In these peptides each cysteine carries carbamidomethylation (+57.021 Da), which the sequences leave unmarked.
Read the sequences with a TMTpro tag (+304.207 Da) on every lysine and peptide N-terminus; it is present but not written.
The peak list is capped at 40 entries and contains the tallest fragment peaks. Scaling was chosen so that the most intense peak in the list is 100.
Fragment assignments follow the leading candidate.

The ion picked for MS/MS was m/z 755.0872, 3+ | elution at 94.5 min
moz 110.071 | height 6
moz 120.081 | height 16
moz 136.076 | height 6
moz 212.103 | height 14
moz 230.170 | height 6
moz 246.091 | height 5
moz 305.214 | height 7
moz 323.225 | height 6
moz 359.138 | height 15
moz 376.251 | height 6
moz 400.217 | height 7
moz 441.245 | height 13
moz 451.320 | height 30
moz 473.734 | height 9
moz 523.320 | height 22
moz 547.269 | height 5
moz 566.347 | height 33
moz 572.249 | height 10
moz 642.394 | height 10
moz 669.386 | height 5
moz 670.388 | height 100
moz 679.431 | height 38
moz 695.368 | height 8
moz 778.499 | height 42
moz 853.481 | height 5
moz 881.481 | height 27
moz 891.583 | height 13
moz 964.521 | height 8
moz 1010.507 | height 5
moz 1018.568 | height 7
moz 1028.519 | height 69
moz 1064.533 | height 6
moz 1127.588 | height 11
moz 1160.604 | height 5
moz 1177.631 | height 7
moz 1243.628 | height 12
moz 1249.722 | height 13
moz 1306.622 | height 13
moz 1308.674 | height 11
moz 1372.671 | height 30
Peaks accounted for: 670.388: b3, 1028.519: b6, 778.499: y4, 679.431: y3, 566.347: y2, 451.320: y1, 1372.671: b9, 881.481: b5, 523.320: b2, 120.081: imm F, 359.138: internal-PNM(ox), 212.103: internal-PN, 891.583: y5, 1308.674: b9-CH4SO, 1127.588: b7, 572.249: internal-PNM(ox)VN, 642.394: a3, 964.521: b6-CH4SO, 305.214: cleaved tag, 1177.631: b8-CH4SO, 376.251: b1, 1010.507: b6-H2O, 246.091: internal-NM
Proposed peptides: {"AFFPNM(ox)VNMIVLDK": "high"}
Modified residues: oxidation on M6; Matched intensity: 80%; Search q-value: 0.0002; Protein match: Protein-arginine deiminase type-2 (Padi2, P20717); Observed mass: 2262.240 Da

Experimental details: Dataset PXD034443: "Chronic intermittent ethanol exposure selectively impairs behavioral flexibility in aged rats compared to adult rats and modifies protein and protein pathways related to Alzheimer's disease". The sample under study is from Rattus norvegicus. Experimental condition: material: hippocampus; time: young adult (8 weeks old at start); tmt mix: ethanol gavage and water gavage rats; fraction: 17. The protease used was trypsin. Instrument used: Q Exactive HF.